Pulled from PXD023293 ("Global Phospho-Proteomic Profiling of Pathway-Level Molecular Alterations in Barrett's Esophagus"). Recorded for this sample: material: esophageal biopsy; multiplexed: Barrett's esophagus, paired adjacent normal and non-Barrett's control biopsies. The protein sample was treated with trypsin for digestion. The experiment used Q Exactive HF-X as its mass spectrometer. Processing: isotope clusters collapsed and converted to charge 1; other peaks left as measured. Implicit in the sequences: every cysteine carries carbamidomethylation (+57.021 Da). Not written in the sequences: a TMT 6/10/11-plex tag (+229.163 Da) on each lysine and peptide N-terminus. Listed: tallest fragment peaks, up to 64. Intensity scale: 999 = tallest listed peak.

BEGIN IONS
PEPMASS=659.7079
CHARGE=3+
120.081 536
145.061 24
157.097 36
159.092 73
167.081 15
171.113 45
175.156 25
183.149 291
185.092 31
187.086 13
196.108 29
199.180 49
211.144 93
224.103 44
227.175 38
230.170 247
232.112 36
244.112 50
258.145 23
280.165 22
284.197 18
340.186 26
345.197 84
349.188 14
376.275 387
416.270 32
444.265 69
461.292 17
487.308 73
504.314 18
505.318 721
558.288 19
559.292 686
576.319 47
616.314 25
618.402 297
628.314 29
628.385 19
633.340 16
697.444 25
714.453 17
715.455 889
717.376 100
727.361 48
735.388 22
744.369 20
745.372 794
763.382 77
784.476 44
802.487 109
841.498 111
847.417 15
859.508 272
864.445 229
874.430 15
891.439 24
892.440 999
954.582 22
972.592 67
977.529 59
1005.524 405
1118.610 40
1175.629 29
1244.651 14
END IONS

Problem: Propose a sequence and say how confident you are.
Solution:
1) DVDWFLLGSPIEK: 99%

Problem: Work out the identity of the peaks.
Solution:
- 892.44: b5
- 715.46: y4
- 745.37: b4
- 505.32: y2
- 559.29: b3
- 120.08: immonium F
- 1005.52: b6
- 376.28: y1
- 618.40: y3
- 183.15: internal PI-CO
- 859.51: y6
- 230.17: intact tag
- 864.45: a5
- 841.50: y6-H2O
- 802.49: y5
- 717.38: a4
- 211.14: internal PI
- 345.20: b1
- 487.31: y2-H2O
- 159.09: immonium W
- 444.27: b2
- 972.59: y7
- 977.53: a6
- 199.18: internal LL-CO
- 727.36: b4-H2O
- 171.11: internal LG
- 784.48: y5-H2O
- 1118.61: b7
- 227.18: internal LL
- 157.10: internal SP-CO
- 416.27: a2
- 185.09: internal SP
- 1175.63: b8
- 340.19: internal PIE
- 697.44: y4-H2O
- 145.06: internal GS
- 258.15: internal LGS
- 954.58: y7-H2O
- 284.20: internal LLG
- 874.43: b5-H2O
- 167.08: internal SP-H2O
- 1244.65: b9-H2O

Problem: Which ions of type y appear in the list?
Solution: y1, y2, y3, y4, y5, y6 and y7.

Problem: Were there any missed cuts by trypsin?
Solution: No missed cleavages.

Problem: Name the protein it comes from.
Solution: Gastrokine-2 (GKN2, Q86XP6), residues 129 to 141.

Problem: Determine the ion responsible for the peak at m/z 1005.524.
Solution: You are looking at b6 at m/z 1005.524, which corresponds to the first 6 residues (DVDWFL), charge 1+.